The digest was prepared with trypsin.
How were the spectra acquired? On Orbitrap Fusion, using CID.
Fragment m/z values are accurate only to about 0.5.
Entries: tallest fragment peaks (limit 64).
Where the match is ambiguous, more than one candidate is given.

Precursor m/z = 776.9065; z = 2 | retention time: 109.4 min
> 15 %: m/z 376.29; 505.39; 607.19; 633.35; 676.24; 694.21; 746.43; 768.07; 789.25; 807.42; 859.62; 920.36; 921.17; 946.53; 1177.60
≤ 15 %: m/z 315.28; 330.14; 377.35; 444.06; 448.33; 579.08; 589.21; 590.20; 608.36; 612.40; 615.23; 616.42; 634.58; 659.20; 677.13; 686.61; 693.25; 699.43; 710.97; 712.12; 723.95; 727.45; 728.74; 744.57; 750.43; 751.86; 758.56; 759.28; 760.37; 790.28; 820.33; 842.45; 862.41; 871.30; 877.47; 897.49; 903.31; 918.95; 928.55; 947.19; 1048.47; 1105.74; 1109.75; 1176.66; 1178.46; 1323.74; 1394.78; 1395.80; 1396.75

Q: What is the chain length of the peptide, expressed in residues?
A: Residue count: 11.

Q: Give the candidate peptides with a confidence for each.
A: [Acetyl]-SAENYSLLQEK[TMT6plex] (confidence 0.99)

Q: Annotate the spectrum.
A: y3 (633.35), y4 (746.43), y2 (505.39), b8 (920.36), y6 (946.53), b5 (607.19), b7-18 (789.25), b10 (1177.60), y1 (376.29), y5 (859.62), b7 (807.42), precursor-18^2 (768.07), b6 (694.21), b6-18 (676.24), b8 isotope (921.17), b4 (444.06), y7 (1109.75), y3-18 (615.23), b6-18 isotope (677.13), y8^2 (612.40), b10 isotope (1178.46), b5-17 (590.20), b9 (1048.47), b3 (330.14), b5-18 (589.21), b8-17 (903.31), y5-17 (842.45), y6-18 (928.55), b5 isotope (608.36), y1 isotope (377.35)

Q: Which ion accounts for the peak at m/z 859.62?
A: At m/z 859.62: y5, corresponding to the last 5 residues (LLQEK), charge 1+.

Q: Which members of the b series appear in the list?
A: b3, b4, b5, b6, b7, b8, b9 and b10.

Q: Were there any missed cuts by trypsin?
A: No missed sites.

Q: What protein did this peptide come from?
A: Protein SDA1 (PAPYR_3715, A0ABQ8UTD5), residues 2 to 12.